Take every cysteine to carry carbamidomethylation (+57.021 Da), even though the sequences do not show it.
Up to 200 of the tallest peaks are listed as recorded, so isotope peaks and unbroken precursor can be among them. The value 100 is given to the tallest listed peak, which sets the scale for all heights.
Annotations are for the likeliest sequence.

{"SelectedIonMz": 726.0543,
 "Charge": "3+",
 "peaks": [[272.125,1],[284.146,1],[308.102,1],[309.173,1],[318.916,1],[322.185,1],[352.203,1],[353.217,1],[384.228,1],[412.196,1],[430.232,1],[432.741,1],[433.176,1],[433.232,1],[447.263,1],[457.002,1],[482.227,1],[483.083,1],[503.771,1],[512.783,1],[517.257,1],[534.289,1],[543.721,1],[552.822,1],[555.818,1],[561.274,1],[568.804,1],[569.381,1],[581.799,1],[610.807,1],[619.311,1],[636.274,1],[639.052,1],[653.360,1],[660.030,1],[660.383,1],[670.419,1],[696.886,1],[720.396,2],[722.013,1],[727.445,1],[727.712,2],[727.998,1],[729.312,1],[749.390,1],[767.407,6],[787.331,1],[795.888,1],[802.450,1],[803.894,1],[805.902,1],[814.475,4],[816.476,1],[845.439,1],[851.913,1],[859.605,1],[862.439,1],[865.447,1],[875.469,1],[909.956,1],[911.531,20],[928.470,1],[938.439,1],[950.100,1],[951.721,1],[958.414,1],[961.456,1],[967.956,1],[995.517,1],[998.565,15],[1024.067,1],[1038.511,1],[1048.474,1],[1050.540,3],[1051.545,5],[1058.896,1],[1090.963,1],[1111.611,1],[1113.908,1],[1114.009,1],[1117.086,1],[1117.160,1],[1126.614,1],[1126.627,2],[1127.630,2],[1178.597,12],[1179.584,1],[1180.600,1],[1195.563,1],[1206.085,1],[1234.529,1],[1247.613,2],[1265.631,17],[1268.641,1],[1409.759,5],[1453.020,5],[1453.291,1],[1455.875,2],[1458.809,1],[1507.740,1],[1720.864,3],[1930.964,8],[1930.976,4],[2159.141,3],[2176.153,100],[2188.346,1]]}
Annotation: 272.13: int SPS, 412.20: int PWQ, 447.26: y9-H2O++, 517.26: b8-NH3++, 569.38: y5, 653.36: b5, 670.42: y6, 749.39: b6-H2O, 767.41: b6, 795.89: b14-NH3++, 814.48: y8, 911.53: y9, 998.57: y10, 1050.54: b8, 1126.63: y11, 1127.63: y11 M+1, 1178.60: b9, 1247.61: b10-H2O, 1265.63: b10, 1409.76: y13, 1720.86: b15, 2176.15: precursor
Peptide call: IHK[+86.0368]TSNPWQSPSGTLPALR
Confidence in the match: 40%
Close rivals: anything else (60%)

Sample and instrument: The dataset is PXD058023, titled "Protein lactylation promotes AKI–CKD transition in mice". Species: Mus musculus. The sample: material: kidney. Digestion protease: trypsin. The mass spectrometer was timsTOF Pro. Peaks come from MaxQuant's processed lists, in which most multiply charged fragments are given as 1+.